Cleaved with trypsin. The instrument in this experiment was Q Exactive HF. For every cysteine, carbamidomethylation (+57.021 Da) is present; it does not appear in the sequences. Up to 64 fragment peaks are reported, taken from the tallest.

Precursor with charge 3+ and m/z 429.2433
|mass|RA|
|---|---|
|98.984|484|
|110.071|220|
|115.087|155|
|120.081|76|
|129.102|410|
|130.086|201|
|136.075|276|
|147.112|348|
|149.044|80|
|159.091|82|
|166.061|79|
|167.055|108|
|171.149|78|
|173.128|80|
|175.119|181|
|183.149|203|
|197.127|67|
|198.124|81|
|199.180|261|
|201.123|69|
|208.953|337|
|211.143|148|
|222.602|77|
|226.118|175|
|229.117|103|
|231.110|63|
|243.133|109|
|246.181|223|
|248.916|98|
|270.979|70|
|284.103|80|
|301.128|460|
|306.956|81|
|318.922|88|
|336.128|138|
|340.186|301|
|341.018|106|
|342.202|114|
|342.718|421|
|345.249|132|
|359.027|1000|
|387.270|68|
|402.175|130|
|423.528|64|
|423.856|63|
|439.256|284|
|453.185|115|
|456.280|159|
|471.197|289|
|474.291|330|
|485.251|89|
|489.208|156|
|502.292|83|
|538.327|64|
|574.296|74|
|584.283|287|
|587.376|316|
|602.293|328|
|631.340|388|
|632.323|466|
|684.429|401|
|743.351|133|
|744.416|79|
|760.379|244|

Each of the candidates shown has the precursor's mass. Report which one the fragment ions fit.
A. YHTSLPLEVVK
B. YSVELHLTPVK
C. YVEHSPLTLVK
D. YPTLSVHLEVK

The peptide is YHTSLPLEVVK (A).

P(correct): 0.99
Peak annotations: 110.071 (immonium H), 129.102 (y1-18), 130.086 (y1-17), 136.075 (immonium Y), 147.112 (y1), 173.128 (y3^2+), 246.181 (y2), 301.128 (b2), 340.186 (PLE internal), 342.202 (LEV internal), 342.718 (y6^2+), 345.249 (y3), 402.175 (b3), 439.256 (PLEV internal), 456.280 (y4-18), 471.197 (b4-18), 474.291 (y4), 489.208 (b4), 538.327 (PLEVV internal), 574.296 (a5), 584.283 (b5-18), 587.376 (y5), 602.293 (b5), 684.429 (y6)